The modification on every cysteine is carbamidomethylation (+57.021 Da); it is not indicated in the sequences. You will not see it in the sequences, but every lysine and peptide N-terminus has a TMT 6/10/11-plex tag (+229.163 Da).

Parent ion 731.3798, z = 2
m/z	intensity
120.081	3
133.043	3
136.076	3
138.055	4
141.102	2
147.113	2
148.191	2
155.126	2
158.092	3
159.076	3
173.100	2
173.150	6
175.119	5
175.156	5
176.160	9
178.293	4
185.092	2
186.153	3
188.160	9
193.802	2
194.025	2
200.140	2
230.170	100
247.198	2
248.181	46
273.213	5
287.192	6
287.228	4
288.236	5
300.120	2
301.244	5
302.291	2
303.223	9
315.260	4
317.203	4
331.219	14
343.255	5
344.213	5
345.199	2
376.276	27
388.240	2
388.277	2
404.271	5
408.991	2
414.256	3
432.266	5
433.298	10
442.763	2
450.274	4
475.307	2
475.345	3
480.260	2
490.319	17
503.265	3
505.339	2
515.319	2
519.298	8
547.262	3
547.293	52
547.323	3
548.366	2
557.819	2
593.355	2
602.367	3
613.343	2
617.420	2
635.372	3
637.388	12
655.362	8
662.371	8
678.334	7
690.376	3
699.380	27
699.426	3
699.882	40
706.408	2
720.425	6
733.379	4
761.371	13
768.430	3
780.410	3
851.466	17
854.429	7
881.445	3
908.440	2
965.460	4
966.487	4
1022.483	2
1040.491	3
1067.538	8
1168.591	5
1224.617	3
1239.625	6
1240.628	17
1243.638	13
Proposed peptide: TTDMM[Oxidation]FGGK
Estimated probability: 0.70
Alternative assignments: TTDM[Oxidation]MFGGK 0.30
Localization is not certain.
Protein match: Putative adenosylhomocysteinase 3 (Ahcyl2, Q68FL4)
Protein positions: 387-395
Protein's organism: Mus musculus
Neutral mass: 1460.745 Da
Identified fragments (first sequence):
ion	m/z
imm F	120.08
tag ion	230.17
a1+	303.22
b1+	331.22
y1+	376.28
a2+	404.27
b2-H2O+	414.26
b2+	432.27
y2+	433.30
y3+	490.32
a3+	519.30
b3+	547.29
y4+	637.39
b4+	678.33
p-CH4SO++	699.38
p-CH4SO++ 13C	699.88
y5-CH4SO+	720.43
b5-CH4SO+	761.37
y6-CH4SO+	851.47
b6-CH4SO+	908.44
b7-CH4SO+	965.46
y7-CH4SO+	966.49
b8-CH4SO+	1022.48
y8-CH4SO+	1067.54

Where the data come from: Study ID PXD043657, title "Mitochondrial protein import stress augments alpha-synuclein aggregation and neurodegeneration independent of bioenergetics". The sample derives from Mus musculus. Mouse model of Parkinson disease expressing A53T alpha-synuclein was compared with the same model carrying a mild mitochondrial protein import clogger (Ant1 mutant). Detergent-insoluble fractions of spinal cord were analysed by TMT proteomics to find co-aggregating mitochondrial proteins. Peptides were generated by digestion with trypsin. The instrument used was Orbitrap Fusion Lumos.